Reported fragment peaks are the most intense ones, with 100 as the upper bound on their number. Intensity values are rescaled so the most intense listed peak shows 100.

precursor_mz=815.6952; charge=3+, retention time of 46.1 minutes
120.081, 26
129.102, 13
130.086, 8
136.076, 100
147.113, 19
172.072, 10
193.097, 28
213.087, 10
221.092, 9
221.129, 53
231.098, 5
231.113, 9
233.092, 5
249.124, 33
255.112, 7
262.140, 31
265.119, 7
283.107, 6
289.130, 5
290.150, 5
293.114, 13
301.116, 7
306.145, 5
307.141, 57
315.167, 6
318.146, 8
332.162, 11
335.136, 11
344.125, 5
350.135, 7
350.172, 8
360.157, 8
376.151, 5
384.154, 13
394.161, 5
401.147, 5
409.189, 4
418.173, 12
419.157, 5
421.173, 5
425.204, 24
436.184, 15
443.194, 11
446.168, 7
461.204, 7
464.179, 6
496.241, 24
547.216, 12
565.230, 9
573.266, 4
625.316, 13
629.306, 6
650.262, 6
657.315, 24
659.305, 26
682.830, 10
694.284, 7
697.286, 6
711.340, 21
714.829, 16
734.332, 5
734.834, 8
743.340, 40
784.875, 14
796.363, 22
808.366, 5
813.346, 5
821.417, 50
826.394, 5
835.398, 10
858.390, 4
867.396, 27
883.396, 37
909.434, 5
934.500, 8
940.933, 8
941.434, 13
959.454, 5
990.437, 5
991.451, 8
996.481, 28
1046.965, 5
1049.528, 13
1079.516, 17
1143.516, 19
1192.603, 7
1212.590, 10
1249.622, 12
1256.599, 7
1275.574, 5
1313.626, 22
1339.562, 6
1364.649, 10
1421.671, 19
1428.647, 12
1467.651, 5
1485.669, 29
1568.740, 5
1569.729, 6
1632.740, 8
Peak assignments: 147.11 (y1 +K); 262.14 (y2 +D); 425.20 (y3 +Y); 496.24 (y4 +A); 659.31 (y5 +Y); 796.36 (y6 +H); 883.40 (y7 +S); 996.48 (y8 +L); 1143.52 (y9 +M[+15.9949]); 1256.60 (y10 +L); 1313.63 (y11 +G); 657.32 (y11^2); 1428.65 (y12 +D); 714.83 (y12^2); 1485.67 (y13 +G); 743.34 (y13^2); 1632.74 (y14 +F); 867.40 (y15^2 +T); 940.93 (y16^2 +F); 991.45 (y17^2 +T); 172.07 (b3 +GGG); 335.14 (b4 +Y); 464.18 (b5 +E); 565.23 (b6 +T); 813.35 (b8 +FT); 129.10 (y1-H2O); 130.09 (y1-NH3); 1079.52 (y9-CH4SO); 1192.60 (y10-CH4SO); 1249.62 (y11-CH4SO); 625.32 (y11-CH4SO^2); 1364.65 (y12-CH4SO); 682.83 (y12-CH4SO^2); 1421.67 (y13-CH4SO); 1467.65 (y13-H2O); 711.34 (y13-CH4SO^2); 734.33 (y13-H2O^2); 1568.74 (y14-CH4SO); 808.37 (y14-NH3^2); 835.40 (y15-CH4SO^2); 858.39 (y15-H2O^2); 959.45 (y17-CH4SO^2); 1046.97 (y18-H2O^2); 446.17 (b5-H2O); 547.22 (b6-H2O); 694.28 (b7-H2O); 307.14 (a4); 436.18 (a5); 193.10 (int GY-CO); 213.09 (int ET-H2O); 221.09 (int GY); 221.13 (int TF-CO); 231.10 (int ET); 231.11 (int TF-H2O); 249.12 (int TF); 265.12 (int YE-CO); 293.11 (int YE); 306.15 (int TFG); 318.15 (int GLM[+15.9949]); 332.16 (int TFT-H2O); 350.14 (int GYE); 350.17 (int TFT); 376.15 (int YET-H2O); 394.16 (int YET); 421.17 (int TFGD); 120.08 (imm(F)); 136.08 (imm(Y)); 734.83 (y13-H2O^2 iso1); 941.43 (y16^2 iso1)
Match: GGGYETFTFGDGLM[+15.9949]LSHYAYDK
Assignment confidence: 99%
PTMs: oxidation on M14
Calculated mass: 2444.0631 Da
Share of listed intensity explained: 81%
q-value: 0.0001
Precursor neutral mass: 2444.064 Da
Order taken from the database: none

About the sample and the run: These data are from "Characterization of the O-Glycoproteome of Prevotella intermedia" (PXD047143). Material from Prevotella intermedia ATCC 25611 = DSM 20706 was analysed. Sample conditions: strain: ATCC 25611. Digest: trypsin. Note that the instrument was Orbitrap Fusion Lumos.